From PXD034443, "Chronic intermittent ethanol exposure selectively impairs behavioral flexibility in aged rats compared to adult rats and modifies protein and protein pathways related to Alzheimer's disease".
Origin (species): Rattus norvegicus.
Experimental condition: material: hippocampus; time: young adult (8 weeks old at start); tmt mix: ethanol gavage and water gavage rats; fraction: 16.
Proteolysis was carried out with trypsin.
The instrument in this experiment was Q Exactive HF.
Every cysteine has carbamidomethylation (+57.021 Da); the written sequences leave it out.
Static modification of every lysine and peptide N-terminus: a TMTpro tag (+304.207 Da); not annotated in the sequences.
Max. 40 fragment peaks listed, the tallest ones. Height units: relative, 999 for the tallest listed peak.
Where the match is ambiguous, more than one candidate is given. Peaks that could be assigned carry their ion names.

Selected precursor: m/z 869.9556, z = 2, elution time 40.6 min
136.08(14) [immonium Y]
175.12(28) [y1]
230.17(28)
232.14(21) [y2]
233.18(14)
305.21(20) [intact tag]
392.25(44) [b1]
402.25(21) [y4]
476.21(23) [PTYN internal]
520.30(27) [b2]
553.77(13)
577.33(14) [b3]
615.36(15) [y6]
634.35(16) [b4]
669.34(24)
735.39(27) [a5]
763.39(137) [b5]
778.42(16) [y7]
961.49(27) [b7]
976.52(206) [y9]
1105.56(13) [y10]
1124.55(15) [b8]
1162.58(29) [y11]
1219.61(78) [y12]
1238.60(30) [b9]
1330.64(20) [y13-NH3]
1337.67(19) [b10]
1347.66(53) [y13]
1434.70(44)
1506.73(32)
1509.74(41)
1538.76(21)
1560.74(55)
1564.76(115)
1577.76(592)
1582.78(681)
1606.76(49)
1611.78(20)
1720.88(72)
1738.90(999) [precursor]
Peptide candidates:
1. SQGGEPTYNVAVGR (confidence 0.99)
Modified residues: only the fixed ones | Elemental formula: C68[13C]7H120N20[15N]2O25 | Monoisotopic mass: 1737.8971 Da | Precursor mass error: -0.2 ppm | Explained intensity: 52% | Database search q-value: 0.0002 | Protein: Profilin-2 (Pfn2, Q9EPC6) | Location: 92-105 | Neutral mass: 1737.897 Da | Order not shown by the fragments: P6-T7, A11-V12